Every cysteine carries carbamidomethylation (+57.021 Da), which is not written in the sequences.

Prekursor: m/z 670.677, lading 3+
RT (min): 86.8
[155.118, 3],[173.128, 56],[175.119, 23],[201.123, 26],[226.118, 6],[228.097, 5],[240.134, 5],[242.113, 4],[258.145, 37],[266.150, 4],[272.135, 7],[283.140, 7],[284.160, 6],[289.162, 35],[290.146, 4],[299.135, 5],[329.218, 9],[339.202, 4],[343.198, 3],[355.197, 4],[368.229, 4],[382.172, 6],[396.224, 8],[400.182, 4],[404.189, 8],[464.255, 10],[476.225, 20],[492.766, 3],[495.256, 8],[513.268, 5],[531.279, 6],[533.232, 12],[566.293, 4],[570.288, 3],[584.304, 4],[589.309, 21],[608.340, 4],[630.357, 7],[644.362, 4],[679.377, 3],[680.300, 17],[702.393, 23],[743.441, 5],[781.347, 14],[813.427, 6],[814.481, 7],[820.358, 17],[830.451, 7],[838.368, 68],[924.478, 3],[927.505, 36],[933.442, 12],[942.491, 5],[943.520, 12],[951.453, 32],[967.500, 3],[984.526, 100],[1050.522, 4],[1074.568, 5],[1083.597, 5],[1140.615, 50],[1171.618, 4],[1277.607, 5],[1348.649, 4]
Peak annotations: 175.119 is y1 +R; 289.162 is y2 +N; 404.189 is y3 +D; 533.232 is y4 +E; 680.300 is y5 +F; 781.347 is y6 +T; 838.368 is y7 +G; 951.453 is y8 +L; 1050.522 is y9 +V; 570.288 is y17^3; 201.123 is b2 +LS; 531.279 is b6; 644.362 is b7 +I; 272.135 is y2-17; 382.172 is y6-18^2; 820.358 is y7-18; 933.442 is y8-18; 1277.607 is y12-18; 1348.649 is y13-18; 284.160 is b3-18; 355.197 is b4-18; 513.268 is b6-18; 942.491 is b11-18; 173.128 is a2; 343.198 is internal ASAI
Putative peptide: LSTASAIASGTVLGTFEDNR
Estimated confidence: 99%
Elemental formula: C85H140N24O32; Explained intensity: 46%; Cleavages seen: 13 of 19; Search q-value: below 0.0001; Taxon: Cajanus cajan; Precursor neutral mass: 2009.009 Da; Residues the ladder does not order: L1-S2, A4-A6, A8-T11
Likely interfering peptide: SIGVGPQLIWDR (2+, m/z 670.87): 258.145 is b3; 290.146 is y2; 476.225 is y3; 589.309 is y4; 702.393 is y5; 830.451 is y6; 927.505 is y7; 984.526 is y8; 1083.597 is y9; 1140.615 is y10

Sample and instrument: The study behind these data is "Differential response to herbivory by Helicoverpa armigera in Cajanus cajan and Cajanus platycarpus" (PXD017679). Sample: Cajanus cajan. Protease for the digest: trypsin. Source instrument: Q Exactive HF.